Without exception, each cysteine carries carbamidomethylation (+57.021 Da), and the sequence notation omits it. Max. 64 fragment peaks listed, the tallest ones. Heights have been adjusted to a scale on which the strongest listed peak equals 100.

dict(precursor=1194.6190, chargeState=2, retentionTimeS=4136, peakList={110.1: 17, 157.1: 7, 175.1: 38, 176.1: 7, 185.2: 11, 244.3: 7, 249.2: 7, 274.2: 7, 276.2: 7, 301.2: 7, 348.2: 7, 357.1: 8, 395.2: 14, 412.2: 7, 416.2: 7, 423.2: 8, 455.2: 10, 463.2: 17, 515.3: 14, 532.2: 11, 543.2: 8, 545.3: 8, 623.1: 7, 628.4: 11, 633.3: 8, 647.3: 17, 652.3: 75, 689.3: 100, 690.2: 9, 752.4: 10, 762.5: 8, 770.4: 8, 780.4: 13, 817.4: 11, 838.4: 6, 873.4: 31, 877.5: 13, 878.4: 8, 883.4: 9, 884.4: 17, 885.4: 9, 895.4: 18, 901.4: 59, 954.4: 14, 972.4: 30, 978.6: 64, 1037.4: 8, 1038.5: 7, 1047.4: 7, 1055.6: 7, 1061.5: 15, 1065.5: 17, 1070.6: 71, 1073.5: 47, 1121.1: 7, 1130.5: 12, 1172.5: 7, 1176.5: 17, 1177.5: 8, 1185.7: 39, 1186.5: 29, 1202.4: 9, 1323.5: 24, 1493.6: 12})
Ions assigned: 110.1 = imm H, 157.1 = y(1)-H2O, 175.1 = y(1), 249.2 = b(2), 274.2 = y(2), 416.2 = b(4)-NH3, 545.3 = y(5), 689.3 = y(7), 690.2 = y(7) 13C, 752.4 = a(7), 762.5 = b(7)-H2O, 780.4 = b(7), 873.4 = y(17)^2, 877.5 = b(8)-H2O, 878.4 = b(8)-H2O 13C, 883.4 = y(9)-H2O, 884.4 = y(9)-NH3, 885.4 = y(9)-NH3 13C, 895.4 = b(8), 901.4 = y(9), 954.4 = y(10)-H2O, 972.4 = y(10), 978.6 = y(19)^2, 1037.4 = a(10), 1047.4 = b(10)-H2O, 1055.6 = y(11)-H2O, 1061.5 = y(21)-H2O^2, 1065.5 = b(10), 1070.6 = y(21)^2, 1073.5 = y(11), 1121.1 = y(22)^2, 1185.7 = parent-H2O^2, 1202.4 = b(11), 1323.5 = y(13), 1493.6 = y(15)
Peptide call: FTPSPLHDGLHLTAPDGSSALVR [near certain]
PTMs: none | Elemental formula: C106H166N30O33 | Precursor error: +0.0 ppm | Cleavages seen: 15 of 22 | Measured neutral mass: 2387.223 Da

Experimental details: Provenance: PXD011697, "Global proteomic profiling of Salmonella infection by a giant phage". Material from Salmonella phage SPN3US was analysed. Conditions of this sample: material: cells; medium: M9CA medium with glucose. Digestion enzyme: trypsin. MS/MS acquired on Orbitrap Fusion Lumos. Expect fragment mass errors of up to 0.5 m/z.